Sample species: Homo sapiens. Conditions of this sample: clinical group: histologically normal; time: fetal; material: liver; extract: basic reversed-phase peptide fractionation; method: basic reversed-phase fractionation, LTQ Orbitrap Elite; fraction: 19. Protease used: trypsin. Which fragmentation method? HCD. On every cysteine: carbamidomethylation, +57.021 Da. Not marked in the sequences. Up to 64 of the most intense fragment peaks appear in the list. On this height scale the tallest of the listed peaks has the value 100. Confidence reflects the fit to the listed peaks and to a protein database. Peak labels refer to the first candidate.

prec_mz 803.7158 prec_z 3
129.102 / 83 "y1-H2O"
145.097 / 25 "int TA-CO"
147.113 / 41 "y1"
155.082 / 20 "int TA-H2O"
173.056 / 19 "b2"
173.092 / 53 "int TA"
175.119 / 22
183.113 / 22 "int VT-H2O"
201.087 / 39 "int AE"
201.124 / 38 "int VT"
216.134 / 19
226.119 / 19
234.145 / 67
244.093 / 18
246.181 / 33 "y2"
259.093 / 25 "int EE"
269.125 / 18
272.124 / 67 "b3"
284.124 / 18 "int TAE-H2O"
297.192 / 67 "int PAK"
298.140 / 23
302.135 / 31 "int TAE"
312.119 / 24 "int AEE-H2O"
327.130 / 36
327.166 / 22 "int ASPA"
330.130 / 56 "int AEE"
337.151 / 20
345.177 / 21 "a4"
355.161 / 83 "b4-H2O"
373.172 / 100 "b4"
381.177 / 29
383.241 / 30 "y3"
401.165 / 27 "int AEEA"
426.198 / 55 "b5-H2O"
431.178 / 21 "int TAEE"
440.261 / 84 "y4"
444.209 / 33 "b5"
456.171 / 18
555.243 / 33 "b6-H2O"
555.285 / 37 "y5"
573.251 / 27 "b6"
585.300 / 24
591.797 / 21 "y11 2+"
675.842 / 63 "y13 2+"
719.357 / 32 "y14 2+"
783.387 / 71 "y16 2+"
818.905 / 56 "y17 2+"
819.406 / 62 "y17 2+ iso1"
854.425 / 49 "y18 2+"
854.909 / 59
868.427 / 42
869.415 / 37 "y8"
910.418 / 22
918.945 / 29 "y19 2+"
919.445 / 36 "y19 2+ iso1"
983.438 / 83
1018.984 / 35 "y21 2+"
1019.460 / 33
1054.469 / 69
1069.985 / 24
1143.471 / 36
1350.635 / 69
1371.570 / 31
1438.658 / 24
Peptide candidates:
1. GDVTAEEAAGASPAKANGQEN(+0.98)GHVK [80%]
2. GDVTAEEAAGASPAKAN(+0.98)GQENGHVK [15%]
These differ only in where the modification sits.
Protein: MARCKS-related protein (MARCKSL1, P49006)